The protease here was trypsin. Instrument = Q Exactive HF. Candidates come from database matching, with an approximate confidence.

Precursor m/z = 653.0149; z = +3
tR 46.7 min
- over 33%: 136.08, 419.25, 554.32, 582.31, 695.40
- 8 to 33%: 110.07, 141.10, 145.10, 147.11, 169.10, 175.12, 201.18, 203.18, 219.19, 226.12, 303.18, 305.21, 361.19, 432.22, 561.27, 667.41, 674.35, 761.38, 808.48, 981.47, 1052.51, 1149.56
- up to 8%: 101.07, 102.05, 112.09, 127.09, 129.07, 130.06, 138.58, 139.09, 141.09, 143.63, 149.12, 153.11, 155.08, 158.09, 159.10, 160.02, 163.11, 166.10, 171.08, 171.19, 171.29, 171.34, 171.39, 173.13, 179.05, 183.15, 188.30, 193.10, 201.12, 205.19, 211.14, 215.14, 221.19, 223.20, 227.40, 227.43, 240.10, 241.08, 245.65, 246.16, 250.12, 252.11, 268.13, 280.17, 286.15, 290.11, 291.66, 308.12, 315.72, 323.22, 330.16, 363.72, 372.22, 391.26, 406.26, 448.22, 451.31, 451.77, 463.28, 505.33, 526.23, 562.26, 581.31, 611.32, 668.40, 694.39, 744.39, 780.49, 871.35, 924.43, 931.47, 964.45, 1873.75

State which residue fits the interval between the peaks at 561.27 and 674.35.
The step is 113.08; leucine or isoleucine (L/I) has residue mass 113.08 and matches it.

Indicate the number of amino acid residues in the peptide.
It has 14 residues.

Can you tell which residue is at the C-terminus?
R (arginine).

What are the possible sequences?
(+304.21)-NYLLPAGYSLEEQR - 0.99

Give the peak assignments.
101.07 is imm. Q, 102.05 is imm. E, 112.09 is imm. R-NH3, 129.07 is internal AG, 136.08 is imm. Y, 141.10 is internal PA-CO, 158.09 is y1-NH3, 169.10 is internal PA, 173.13 is internal SL-CO, 175.12 is y1, 183.15 is internal LP-CO, 201.12 is internal SL, 211.14 is internal LP, 226.12 is internal PAG, 286.15 is y2-NH3, 303.18 is y2, 305.21 is tag ion, 308.12 is internal GYS, 330.16 is internal SLE, 391.26 is a1, 419.25 is b1, 432.22 is y3, 554.32 is a2, 561.27 is y4, 582.31 is b2, 667.41 is a3, 674.35 is y5, 695.40 is b3, 761.38 is y6, 780.49 is a4, 808.48 is b4, 924.43 is y7, 964.45 is y8-NH3, 981.47 is y8, 1052.51 is y9, 1149.56 is y10

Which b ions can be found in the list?
b1, b2, b3 and b4.

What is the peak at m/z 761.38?
You are looking at y6 at m/z 761.38, which corresponds to the last 6 residues (SLEEQR), charge 1+.

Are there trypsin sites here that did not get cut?
None.

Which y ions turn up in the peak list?
y1, y2, y3, y4, y5, y6, y7, y8, y9 and y10.